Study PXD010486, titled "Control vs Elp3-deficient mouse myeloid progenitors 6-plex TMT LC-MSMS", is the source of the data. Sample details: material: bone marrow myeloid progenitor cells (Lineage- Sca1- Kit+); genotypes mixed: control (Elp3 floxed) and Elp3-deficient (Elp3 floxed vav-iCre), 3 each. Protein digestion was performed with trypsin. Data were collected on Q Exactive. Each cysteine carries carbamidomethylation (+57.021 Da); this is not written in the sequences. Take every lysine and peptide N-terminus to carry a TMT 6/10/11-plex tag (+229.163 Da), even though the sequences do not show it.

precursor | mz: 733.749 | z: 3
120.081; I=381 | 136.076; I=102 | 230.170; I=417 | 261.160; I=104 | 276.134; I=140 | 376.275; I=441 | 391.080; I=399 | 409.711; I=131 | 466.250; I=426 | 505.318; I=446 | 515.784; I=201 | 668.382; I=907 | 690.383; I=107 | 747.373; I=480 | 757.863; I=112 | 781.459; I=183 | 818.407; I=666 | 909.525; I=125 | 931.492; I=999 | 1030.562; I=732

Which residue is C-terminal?
Lysine (K)

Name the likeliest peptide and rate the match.
1) SDLSDALVIFQLYEK | near certain, 99%

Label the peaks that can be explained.
931.492 -> b(7) | 668.382 -> y(3) | 1030.562 -> b(8) | 818.407 -> b(6) | 747.373 -> b(5) | 505.318 -> y(2) | 376.275 -> y(1) | 230.170 -> cleaved tag | 120.081 -> immonium F | 781.459 -> y(4) | 276.134 -> internal FQ | 909.525 -> y(5) | 261.160 -> internal IF | 136.076 -> immonium Y

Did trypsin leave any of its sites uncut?
No site was missed.

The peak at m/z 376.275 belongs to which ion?
m/z 376.275 is due to y(1), that is, the last residue (K), charge 1+.

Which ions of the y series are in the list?
y1, y2, y3, y4 and y5.